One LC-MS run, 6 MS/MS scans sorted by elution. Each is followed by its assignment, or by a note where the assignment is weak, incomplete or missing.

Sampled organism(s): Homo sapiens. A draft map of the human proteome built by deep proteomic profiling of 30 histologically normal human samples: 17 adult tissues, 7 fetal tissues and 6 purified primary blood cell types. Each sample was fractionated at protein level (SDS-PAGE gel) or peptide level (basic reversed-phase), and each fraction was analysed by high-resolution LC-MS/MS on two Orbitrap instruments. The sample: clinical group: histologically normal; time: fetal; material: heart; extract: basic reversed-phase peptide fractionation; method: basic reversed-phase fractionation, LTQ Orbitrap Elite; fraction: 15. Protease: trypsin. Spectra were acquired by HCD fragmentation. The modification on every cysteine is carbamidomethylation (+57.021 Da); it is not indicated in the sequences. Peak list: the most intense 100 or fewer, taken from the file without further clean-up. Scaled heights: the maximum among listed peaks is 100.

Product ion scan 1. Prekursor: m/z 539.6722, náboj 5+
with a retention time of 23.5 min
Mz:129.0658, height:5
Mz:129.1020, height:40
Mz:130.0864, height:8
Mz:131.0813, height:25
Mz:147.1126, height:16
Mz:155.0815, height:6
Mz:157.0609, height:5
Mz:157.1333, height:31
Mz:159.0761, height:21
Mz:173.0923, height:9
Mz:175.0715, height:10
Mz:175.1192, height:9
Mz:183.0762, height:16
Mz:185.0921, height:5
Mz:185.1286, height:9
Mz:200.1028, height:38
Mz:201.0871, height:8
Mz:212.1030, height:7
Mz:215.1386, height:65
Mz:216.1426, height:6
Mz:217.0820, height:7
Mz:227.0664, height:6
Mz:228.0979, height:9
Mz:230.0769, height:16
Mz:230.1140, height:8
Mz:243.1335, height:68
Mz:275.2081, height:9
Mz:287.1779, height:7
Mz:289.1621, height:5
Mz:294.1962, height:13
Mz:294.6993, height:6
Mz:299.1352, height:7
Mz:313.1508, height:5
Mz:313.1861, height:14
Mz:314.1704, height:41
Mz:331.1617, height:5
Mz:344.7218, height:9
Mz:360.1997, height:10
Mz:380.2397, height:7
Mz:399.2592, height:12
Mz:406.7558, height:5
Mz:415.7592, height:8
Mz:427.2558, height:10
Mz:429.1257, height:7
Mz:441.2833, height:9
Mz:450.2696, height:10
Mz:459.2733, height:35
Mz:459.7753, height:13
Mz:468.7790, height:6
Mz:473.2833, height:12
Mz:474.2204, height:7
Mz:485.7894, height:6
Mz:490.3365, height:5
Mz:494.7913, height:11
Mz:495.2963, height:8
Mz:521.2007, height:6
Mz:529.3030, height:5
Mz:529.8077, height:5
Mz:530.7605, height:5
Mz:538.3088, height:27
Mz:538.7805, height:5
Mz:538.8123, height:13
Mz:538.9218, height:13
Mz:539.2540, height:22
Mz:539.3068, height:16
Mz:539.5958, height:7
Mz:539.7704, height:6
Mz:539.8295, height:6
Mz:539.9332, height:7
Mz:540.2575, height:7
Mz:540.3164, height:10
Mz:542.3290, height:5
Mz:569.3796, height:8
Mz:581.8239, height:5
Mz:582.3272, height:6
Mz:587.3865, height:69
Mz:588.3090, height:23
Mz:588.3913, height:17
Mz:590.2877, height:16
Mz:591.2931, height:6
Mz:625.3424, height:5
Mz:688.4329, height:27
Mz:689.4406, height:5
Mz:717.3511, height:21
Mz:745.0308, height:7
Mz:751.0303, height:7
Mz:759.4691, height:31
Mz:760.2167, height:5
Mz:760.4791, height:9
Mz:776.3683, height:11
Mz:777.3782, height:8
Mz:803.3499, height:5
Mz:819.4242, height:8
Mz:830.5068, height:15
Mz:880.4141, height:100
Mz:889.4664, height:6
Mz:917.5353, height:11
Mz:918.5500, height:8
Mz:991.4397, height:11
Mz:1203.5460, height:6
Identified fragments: 147.1126 is y1 +K | 275.2081 is y2 +K | 490.3365 is y4 +SK | 587.3865 is y5 +P | 294.1962 is y5++ | 688.4329 is y6 +T | 344.7218 is y6++ | 759.4691 is y7 +A | 380.2397 is y7++ | 830.5068 is y8 +A | 415.7592 is y8++ | 917.5353 is y9 +S | 459.2733 is y9++ | 494.7913 is y10++ +A | 581.8239 is y12++ +SS | 625.3424 is y13++ +S | 243.1335 is b2 +LE | 314.1704 is b3 +A | 427.2558 is b4 +I | 129.1020 is y1-H2O | 130.0864 is y1-NH3 | 569.3796 is y5-H2O | 406.7558 is y8-H2O++ | 450.2696 is y9-H2O++ | 485.7894 is y10-H2O++ | 529.3030 is y11-H2O++ | 215.1386 is a2 | 399.2592 is a4 | 131.0813 is internal SA-CO | 155.0815 is internal AT-H2O | 157.0609 is internal SS-H2O | 157.1333 is internal AI-CO | 159.0761 is internal SA | 173.0923 is internal AT | 175.0715 is internal SS | 183.0762 is internal EA-H2O | 185.0921 is internal PS | 185.1286 is internal AI | 201.0871 is internal EA | 212.1030 is internal ASA-H2O | 217.0820 is internal TD | 230.1140 is internal ASA | 313.1861 is internal PSK | 331.1617 is internal SAAT | 441.2833 is internal PSKK | 474.2204 is internal KETD | 216.1426 is a2 13C | 294.6993 is y5++ 13C | 459.7753 is y9++ 13C | 495.2963 is y10++ 13C | 529.8077 is y11-H2O++ 13C | 582.3272 is y12++ 13C | 588.3913 is y5 13C | 689.4406 is y6 13C | 760.4791 is y7 13C
Peptide call: LEAIEDDSVKETDSSSASAATPSKKK (confidence 99%)
Chemical formula: C111H188N30O47
Precursor neutral mass: 2693.325 Da

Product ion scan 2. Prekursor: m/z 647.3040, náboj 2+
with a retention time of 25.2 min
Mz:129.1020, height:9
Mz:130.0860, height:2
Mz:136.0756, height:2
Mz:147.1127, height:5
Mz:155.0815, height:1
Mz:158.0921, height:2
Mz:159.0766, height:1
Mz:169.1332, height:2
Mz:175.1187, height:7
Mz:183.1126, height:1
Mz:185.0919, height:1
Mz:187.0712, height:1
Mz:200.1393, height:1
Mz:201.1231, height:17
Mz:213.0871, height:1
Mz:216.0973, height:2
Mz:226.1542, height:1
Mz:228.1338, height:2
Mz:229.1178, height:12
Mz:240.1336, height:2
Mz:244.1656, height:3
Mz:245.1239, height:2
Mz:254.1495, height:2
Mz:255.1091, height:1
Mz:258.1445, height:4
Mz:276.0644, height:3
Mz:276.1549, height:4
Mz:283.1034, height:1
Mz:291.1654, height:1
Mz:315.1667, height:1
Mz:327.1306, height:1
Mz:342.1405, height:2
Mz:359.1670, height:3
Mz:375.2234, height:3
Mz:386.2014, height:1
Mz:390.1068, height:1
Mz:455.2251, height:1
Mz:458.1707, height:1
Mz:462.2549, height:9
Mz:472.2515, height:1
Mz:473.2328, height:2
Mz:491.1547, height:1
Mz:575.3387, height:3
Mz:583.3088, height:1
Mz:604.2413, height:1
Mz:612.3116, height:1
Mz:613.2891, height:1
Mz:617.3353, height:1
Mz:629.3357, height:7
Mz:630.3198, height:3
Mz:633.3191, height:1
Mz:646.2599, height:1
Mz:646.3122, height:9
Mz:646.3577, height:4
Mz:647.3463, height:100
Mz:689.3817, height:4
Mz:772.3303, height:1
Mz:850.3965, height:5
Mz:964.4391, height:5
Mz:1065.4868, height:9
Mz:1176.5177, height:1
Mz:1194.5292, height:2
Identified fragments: 147.1127 is y1 +K | 276.1549 is y2 +E | 375.2234 is y3 +V | 462.2549 is y4 +S | 575.3387 is y5 +L | 850.3965 is y7 +CN[Deamidated] | 964.4391 is y8 +N | 1065.4868 is y9 +T | 1194.5292 is y10 +E | 229.1178 is b2 +VE | 604.2413 is b5 +TNC | 129.1020 is y1-H2O | 130.0860 is y1-NH3 | 258.1445 is y2-H2O | 1176.5177 is y10-H2O | 201.1231 is a2 | 216.0973 is internal TN | 276.0644 is internal CN[Deamidated] | 390.1068 is internal NCN[Deamidated] | 491.1547 is internal TNCN[Deamidated]
Peptide call: VETNCN[Deamidated]LSVEK (confidence 80%) or VETN[Deamidated]CNLSVEK (confidence 15%)
Precursor neutral mass: 1292.593 Da

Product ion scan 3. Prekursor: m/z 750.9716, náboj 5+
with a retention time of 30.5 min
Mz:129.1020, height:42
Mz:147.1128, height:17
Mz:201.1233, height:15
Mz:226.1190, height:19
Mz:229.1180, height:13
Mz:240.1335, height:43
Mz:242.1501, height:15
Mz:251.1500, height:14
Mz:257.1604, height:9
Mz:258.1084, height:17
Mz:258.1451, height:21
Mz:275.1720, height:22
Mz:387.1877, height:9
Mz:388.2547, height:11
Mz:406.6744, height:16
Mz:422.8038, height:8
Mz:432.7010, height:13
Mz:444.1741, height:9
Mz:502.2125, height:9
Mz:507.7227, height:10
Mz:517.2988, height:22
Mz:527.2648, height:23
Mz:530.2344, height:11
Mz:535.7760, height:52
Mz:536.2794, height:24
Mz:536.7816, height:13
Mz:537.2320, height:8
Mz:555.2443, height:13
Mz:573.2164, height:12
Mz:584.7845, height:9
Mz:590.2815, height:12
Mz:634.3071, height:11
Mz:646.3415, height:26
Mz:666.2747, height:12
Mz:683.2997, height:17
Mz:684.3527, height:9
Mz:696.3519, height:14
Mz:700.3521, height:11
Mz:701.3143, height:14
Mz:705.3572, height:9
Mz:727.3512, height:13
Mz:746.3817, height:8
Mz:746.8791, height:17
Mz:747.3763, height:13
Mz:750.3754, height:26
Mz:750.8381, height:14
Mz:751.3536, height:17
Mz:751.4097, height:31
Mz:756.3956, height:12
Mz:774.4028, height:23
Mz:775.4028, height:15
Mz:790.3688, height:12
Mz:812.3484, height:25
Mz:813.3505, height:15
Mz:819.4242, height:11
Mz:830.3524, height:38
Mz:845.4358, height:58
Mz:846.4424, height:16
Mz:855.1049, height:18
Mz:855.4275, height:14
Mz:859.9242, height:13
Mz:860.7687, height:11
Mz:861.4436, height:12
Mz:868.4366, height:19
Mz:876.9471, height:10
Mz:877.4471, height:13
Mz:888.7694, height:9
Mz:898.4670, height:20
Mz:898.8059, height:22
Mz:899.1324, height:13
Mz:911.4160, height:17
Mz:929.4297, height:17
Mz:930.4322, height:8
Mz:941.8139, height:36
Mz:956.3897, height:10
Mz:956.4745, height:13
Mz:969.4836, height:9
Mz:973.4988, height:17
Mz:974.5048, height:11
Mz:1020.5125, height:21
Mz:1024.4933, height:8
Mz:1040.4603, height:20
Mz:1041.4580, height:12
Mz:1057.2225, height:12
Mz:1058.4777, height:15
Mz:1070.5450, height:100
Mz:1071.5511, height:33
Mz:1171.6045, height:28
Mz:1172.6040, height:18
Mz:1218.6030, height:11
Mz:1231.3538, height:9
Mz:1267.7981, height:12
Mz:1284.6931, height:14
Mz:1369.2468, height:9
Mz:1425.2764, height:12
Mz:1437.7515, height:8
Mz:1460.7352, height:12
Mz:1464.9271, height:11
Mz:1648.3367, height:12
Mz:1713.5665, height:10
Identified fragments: 147.1128 is y1 +K | 275.1720 is y2 +Q | 388.2547 is y3 +L | 517.2988 is y4 +E | 646.3415 is y5 +E | 774.4028 is y6 +Q | 845.4358 is y7 +A | 973.4988 is y8 +Q | 1070.5450 is y9 +P | 535.7760 is y9++ | 1171.6045 is y10 +T | 1284.6931 is y11 +I | 898.4670 is y24+++ | 258.1451 is b2 +EK | 387.1877 is b3 +E | 502.2125 is b4 +D | 701.3143 is b6 +AQ | 830.3524 is b7 +E | 929.4297 is b8 +V | 1058.4777 is b9 +E | 860.7687 is b23+++ | 969.4836 is b26+++ +TPQ | 129.1020 is y1-H2O | 257.1604 is y2-H2O | 756.3956 is y6-H2O | 956.4745 is y8-NH3 | 527.2648 is y9-NH3++ | 240.1335 is b2-H2O | 555.2443 is b5-H2O | 683.2997 is b6-H2O | 812.3484 is b7-H2O | 406.6744 is b7-H2O++ | 911.4160 is b8-H2O | 1040.4603 is b9-H2O | 1024.4933 is b18-H2O++ | 201.1233 is internal EV-CO | 226.1190 is internal PQ | 229.1180 is internal EV | 242.1501 is internal LQ | 258.1084 is internal QE | 444.1741 is internal EDAQ | 536.2794 is y9++ 13C | 536.7816 is y9++ 13C2 | 775.4028 is y6 13C | 813.3505 is b7-H2O 13C | 846.4424 is y7 13C | 898.8059 is y24+++ 13C | 899.1324 is y24+++ 13C2 | 930.4322 is b8 13C | 974.5048 is y8 13C | 1041.4580 is b9-H2O 13C | 1071.5511 is y9 13C | 1172.6040 is y10 13C
Peptide call: EKEDAQEVELQEGKVHSESDKAITPQAQEELQK (confidence 99%)
Chemical formula: C157H256N44O62
Precursor neutral mass: 3749.822 Da

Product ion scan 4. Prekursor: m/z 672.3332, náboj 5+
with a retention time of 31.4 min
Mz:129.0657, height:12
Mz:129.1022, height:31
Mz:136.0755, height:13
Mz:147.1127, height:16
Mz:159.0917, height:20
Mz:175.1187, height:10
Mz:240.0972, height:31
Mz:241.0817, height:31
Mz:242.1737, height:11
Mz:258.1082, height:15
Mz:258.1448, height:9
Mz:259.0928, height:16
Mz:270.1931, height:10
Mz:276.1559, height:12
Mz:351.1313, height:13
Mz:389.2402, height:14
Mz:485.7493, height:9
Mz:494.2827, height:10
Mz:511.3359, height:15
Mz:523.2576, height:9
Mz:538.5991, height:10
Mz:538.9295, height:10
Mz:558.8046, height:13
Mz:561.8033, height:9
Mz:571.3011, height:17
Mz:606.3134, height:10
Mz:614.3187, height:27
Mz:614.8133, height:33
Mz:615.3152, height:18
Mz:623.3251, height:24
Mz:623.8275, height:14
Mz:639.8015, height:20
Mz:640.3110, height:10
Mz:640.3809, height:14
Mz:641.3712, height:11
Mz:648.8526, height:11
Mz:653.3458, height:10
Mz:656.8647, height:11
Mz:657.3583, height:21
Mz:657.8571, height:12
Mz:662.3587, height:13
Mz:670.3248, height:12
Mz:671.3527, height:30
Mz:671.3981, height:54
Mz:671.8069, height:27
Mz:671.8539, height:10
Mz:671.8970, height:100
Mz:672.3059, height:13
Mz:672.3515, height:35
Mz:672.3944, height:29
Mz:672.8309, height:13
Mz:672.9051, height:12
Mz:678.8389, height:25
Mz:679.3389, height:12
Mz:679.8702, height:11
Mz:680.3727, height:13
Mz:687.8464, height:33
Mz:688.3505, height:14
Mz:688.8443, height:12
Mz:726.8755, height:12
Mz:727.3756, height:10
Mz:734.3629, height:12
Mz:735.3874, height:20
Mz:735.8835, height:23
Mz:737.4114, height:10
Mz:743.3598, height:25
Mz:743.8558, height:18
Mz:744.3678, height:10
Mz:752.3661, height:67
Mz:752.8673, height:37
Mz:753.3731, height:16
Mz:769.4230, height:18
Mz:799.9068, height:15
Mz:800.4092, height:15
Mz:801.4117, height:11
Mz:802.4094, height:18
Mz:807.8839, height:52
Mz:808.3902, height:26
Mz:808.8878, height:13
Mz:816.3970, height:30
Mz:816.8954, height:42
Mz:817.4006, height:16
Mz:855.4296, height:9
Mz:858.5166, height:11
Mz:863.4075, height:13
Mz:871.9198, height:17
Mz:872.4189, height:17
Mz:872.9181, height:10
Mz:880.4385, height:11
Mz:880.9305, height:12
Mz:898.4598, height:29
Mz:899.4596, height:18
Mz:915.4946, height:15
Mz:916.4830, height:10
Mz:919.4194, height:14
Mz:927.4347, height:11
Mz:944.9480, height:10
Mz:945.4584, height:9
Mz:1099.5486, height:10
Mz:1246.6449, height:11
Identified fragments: 147.1127 is y1 +K | 276.1559 is y2 +E | 389.2402 is y3 +L | 858.5166 is y7 | 494.2827 is y8++ +E | 558.8046 is y9++ +E | 623.3251 is y10++ +E | 687.8464 is y11++ +E | 752.3661 is y12++ +E | 816.3970 is y13++ +Q | 944.9480 is y15++ +EQ | 270.1931 is b2 +IR | 511.3359 is b4 +QL | 640.3809 is b5 +E | 769.4230 is b6 +E | 898.4598 is b7 +E | 571.3011 is b9++ +KN[Deamidated] | 614.8133 is b10++ +S | 735.3874 is b12++ +LQ | 799.9068 is b13++ +E | 129.1022 is y1-H2O | 258.1448 is y2-H2O | 614.3187 is y10-H2O++ | 678.8389 is y11-H2O++ | 743.3598 is y12-H2O++ | 807.8839 is y13-NH3++ | 871.9198 is y14-NH3++ | 726.8755 is b12-NH3++ | 855.4296 is b14-NH3++ | 240.0972 is internal QE-H2O | 241.0817 is internal EE-H2O | 258.1082 is internal QE | 259.0928 is internal EE | 615.3152 is b10++ 13C | 623.8275 is y10++ 13C | 679.3389 is y11-H2O++ 13C | 688.3505 is y11++ 13C | 727.3756 is b12-NH3++ 13C | 735.8835 is b12++ 13C | 743.8558 is y12-H2O++ 13C | 752.8673 is y12++ 13C | 753.3731 is y12++ 13C2 | 800.4092 is b13++ 13C | 808.3902 is y13-NH3++ 13C | 808.8878 is y13-NH3++ 13C2 | 816.8954 is y13++ 13C | 817.4006 is y13++ 13C2 | 872.4189 is y14-NH3++ 13C | 872.9181 is y14-NH3++ 13C2 | 899.4596 is b7 13C
Peptide call: IRQLEEEKN[Deamidated]SLQEQQEEEEEARKNLEK (confidence 85%) or IRQLEEEKNSLQ[Deamidated]EQQEEEEEARKNLEK (confidence 10%)
Chemical formula: C138H229N41O56
Precursor neutral mass: 3356.630 Da

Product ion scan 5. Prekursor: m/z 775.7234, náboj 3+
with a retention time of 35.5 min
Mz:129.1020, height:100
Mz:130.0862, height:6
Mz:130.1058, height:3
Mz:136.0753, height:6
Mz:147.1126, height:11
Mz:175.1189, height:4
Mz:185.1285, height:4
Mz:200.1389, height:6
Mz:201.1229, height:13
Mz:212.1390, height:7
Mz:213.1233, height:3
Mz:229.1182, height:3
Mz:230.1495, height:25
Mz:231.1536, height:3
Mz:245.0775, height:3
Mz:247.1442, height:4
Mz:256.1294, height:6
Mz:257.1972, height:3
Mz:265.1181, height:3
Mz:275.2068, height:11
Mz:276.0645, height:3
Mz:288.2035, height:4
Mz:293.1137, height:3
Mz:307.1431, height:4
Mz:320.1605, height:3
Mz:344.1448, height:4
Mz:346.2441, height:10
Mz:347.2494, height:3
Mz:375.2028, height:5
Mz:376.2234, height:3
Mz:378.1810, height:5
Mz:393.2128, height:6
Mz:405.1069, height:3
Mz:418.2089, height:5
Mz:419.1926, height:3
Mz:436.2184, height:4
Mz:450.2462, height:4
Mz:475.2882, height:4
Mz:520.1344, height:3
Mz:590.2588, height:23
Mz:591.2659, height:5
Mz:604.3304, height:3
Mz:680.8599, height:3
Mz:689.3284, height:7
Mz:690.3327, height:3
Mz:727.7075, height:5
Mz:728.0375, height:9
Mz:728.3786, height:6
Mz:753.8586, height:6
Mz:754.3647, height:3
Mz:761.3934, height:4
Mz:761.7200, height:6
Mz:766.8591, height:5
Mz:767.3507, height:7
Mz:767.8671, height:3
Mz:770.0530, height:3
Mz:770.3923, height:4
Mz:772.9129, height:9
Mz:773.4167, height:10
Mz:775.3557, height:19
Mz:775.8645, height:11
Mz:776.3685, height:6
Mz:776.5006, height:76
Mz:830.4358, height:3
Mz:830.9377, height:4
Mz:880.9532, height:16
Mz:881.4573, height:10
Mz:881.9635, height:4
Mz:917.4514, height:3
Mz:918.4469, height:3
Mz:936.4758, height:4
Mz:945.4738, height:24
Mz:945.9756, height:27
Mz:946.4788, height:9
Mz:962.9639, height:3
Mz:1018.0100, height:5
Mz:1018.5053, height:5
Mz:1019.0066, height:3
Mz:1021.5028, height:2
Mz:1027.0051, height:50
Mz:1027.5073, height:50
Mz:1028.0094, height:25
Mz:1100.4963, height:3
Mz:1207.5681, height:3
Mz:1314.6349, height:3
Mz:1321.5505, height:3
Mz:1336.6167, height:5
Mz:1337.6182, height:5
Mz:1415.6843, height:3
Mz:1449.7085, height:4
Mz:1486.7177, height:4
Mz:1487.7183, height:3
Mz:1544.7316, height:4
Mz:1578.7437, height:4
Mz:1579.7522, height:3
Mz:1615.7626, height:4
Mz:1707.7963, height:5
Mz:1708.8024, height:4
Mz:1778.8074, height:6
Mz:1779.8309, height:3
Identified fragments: 147.1126 is y1 +K | 275.2068 is y2 +K | 346.2441 is y3 +A | 475.2882 is y4 +E | 604.3304 is y5 +E | 680.8599 is y11++ | 772.9129 is y13++ +AI | 830.4358 is y14++ +D | 880.9532 is y15++ +T | 945.4738 is y16++ +E | 1027.0051 is y17++ +Y | 727.7075 is y18+++ +K | 436.2184 is b3 +[Carbamyl]-TKY | 129.1020 is y1-H2O | 130.0862 is y1-NH3 | 257.1972 is y2-H2O | 936.4758 is y16-H2O++ | 1018.0100 is y17-H2O++ | 256.1294 is b2-NH3 | 418.2089 is b3-H2O | 419.1926 is b3-NH3 | 770.0530 is precursor-NH3+++ | 136.0753 is Y immonium | 130.1058 is y1-H2O 13C | 347.2494 is y3 13C | 728.0375 is y18+++ 13C | 728.3786 is y18+++ 13C2 | 770.3923 is precursor-NH3+++ 13C | 773.4167 is y13++ 13C | 830.9377 is y14++ 13C | 881.4573 is y15++ 13C | 881.9635 is y15++ 13C2 | 945.9756 is y16++ 13C | 946.4788 is y16++ 13C2 | 1018.5053 is y17-H2O++ 13C | 1019.0066 is y17-H2O++ 13C2 | 1027.5073 is y17++ 13C | 1028.0094 is y17++ 13C2
Peptide call: [Carbamyl]-TKYETDAIQRTEELEEAKK (confidence 98%)
Chemical formula: C98H161N27O38
Precursor neutral mass: 2324.148 Da

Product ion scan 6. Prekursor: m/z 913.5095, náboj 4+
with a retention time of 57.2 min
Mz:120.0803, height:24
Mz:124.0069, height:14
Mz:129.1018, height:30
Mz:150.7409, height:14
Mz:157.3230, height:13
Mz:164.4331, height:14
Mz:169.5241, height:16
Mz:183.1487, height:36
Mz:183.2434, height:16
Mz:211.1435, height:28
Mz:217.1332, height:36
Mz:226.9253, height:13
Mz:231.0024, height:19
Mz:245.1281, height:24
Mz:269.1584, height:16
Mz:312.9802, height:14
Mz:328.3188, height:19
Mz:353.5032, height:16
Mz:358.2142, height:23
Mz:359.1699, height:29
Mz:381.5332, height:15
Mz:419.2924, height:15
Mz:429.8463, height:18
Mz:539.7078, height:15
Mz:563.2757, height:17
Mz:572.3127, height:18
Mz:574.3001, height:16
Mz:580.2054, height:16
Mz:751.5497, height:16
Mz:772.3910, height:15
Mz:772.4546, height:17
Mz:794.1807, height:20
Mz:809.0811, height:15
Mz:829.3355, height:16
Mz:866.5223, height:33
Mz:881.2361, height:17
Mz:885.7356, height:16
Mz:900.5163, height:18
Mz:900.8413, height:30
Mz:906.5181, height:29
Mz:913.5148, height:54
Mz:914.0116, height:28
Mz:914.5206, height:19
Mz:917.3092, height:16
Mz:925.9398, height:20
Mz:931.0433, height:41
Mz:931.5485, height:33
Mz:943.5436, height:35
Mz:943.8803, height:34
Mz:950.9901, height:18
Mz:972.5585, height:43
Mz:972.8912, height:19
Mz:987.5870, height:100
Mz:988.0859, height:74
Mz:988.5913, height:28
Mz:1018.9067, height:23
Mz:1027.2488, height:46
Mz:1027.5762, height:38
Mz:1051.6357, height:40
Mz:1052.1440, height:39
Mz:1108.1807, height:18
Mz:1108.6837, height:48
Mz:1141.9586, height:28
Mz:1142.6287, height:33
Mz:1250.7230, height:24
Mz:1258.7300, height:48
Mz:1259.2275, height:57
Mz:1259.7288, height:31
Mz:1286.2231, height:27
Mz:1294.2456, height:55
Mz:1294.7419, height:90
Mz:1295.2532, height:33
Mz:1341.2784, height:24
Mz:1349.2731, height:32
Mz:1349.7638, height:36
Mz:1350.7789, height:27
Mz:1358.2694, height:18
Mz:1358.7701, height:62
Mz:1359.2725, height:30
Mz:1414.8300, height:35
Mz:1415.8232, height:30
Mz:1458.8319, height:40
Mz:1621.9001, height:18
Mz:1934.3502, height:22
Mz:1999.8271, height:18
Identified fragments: 866.5223 is y15++ | 931.0433 is y16++ +E | 987.5870 is y17++ +I | 1051.6357 is y18++ +K | 1108.1807 is y19++ +L | 1258.7300 is y22++ +GED | 1294.2456 is y23++ +A | 1358.2694 is y24++ +Q | 1414.8300 is y25++ +I | 943.5436 is y25+++ | 972.5585 is y26+++ +S | 211.1435 is b2 +LP | 358.2142 is b3 +F | 129.1018 is y1-H2O | 1349.2731 is y24-H2O++ | 183.1487 is a2 | 913.5148 is precursor++++ | 359.1699 is internal PFN | 120.0803 is F immonium | 931.5485 is y16++ 13C | 943.8803 is y25+++ 13C | 972.8912 is y26+++ 13C | 988.0859 is y17++ 13C | 988.5913 is y17++ 13C2 | 1052.1440 is y18++ 13C | 1259.2275 is y22++ 13C | 1259.7288 is y22++ 13C2 | 1294.7419 is y23++ 13C | 1295.2532 is y23++ 13C2 | 1349.7638 is y24-H2O++ 13C
Peptide call: LPFNTYSIQAGEDLKIEIPVIGRPRPNISWVK (confidence 90%)
Chemical formula: C169H268N44O46
Precursor neutral mass: 3650.009 Da